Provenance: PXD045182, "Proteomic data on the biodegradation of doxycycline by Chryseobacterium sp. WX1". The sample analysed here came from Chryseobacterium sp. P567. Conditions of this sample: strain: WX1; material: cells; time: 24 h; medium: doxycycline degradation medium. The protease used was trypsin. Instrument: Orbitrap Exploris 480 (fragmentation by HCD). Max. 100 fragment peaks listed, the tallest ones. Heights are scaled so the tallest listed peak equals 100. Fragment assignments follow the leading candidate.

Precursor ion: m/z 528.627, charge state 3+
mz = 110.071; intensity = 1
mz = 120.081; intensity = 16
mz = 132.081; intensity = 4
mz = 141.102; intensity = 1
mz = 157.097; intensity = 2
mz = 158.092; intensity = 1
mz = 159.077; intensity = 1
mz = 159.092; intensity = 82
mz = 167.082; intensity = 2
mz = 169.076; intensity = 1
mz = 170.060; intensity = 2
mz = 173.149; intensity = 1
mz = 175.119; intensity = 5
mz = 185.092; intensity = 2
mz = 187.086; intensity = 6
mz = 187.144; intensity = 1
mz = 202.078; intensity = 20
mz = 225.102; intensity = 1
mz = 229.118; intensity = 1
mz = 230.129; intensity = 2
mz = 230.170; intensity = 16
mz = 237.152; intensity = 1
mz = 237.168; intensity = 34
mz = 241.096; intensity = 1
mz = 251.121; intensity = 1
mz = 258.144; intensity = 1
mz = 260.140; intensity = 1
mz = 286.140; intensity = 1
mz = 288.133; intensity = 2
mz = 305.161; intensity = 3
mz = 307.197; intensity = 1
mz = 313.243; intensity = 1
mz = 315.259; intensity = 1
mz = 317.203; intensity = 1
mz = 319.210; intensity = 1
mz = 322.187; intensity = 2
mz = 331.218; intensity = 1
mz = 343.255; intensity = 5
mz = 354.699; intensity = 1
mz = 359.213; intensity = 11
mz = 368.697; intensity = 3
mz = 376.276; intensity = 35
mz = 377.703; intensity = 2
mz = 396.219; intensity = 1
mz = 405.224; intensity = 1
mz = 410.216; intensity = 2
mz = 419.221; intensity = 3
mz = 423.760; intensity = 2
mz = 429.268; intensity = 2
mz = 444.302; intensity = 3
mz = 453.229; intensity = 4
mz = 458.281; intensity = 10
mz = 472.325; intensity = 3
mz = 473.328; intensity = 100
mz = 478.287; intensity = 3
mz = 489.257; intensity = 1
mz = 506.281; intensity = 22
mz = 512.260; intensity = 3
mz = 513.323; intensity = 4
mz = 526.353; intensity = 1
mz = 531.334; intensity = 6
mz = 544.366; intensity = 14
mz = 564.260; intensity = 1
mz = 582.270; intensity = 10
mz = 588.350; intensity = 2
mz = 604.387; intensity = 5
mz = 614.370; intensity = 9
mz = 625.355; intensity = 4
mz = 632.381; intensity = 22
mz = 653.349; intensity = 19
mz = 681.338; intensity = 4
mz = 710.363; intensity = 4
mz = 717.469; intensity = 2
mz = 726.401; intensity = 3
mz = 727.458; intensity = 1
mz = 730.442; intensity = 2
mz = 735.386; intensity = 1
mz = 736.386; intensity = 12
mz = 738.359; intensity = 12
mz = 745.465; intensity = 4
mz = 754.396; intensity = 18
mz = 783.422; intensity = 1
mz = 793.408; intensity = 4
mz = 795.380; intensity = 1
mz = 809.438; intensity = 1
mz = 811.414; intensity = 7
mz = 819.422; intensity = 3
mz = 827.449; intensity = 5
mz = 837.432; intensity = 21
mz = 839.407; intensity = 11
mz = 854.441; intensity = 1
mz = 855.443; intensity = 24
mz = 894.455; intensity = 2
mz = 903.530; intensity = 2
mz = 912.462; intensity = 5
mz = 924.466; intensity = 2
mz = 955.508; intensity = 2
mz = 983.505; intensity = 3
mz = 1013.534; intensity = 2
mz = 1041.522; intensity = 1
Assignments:
mz,ion
175.119,y1 +R
322.187,y2 +F
453.229,y3 +M
582.270,y4 +E
681.338,y5 +V
738.359,y6 +G
839.407,y7 +T
343.255,b1 +[TMT6plex]-L
444.302,b2 +T
531.334,b3 +S
632.381,b4 +T
745.465,b5 +I
903.530,b7 +TG
158.092,y1-17
305.161,y2-17
564.260,y4-18
513.323,b3-18
614.370,b4-18
727.458,b5-18
315.259,a1
604.387,a4
717.469,a5
120.081,imm F
230.170,whole tag
Interpretation: [TMT6plex]-LTSTITGVEMFR
Estimated confidence: 0.99
Modified residues: a TMT 6/10/11-plex tag on the N-terminus
Formula: C67[13C]4H119N16[15N]O21S
Calculated mass: 1582.8592 Da
Backbone bonds with an ion: 11 of 11
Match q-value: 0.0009
Observed mass: 1582.859 Da
Residues whose order the peaks leave open: none